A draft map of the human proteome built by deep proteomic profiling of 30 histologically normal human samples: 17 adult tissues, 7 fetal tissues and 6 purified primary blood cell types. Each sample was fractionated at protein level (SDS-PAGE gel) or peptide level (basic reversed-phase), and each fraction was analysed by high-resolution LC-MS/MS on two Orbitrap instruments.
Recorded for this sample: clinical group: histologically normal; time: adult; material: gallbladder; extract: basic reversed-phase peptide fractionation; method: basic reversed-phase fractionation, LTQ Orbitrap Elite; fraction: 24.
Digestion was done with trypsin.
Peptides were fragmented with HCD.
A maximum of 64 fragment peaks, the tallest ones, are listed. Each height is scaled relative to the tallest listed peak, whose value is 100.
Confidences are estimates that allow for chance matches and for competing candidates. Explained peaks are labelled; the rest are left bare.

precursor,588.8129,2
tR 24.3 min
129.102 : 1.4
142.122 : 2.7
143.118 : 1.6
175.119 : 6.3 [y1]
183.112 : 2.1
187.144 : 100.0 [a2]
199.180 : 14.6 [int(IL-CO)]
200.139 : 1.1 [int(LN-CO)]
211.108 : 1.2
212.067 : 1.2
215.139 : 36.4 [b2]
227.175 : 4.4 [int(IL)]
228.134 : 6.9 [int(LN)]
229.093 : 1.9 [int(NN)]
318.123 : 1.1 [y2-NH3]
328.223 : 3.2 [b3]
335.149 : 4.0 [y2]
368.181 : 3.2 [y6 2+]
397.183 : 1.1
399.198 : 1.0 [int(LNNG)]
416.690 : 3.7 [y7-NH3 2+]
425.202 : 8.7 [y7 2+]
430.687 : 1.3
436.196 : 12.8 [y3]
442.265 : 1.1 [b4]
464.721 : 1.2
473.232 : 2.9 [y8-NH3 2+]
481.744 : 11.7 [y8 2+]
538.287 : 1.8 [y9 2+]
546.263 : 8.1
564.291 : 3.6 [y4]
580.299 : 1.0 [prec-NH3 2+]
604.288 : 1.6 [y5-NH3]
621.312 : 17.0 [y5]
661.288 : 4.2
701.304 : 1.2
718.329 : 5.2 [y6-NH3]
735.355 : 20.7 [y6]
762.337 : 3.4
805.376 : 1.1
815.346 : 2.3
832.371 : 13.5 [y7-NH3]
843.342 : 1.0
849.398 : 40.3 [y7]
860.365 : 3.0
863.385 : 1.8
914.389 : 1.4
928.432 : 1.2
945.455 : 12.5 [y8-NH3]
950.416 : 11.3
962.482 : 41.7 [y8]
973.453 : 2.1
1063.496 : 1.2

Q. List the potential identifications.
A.
  TILNNGKTC[Carbamidomethyl]R | very strong, 99%

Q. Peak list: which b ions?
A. b2, b3 and b4.

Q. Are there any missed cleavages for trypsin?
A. Uncut after K7; total 1.

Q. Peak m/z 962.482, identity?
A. You are looking at y8 at m/z 962.482, which corresponds to the last 8 residues (LNNGKTCR), charge 1+.

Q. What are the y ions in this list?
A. y1, y2, y3, y4, y5, y6, y7, y8 and y9.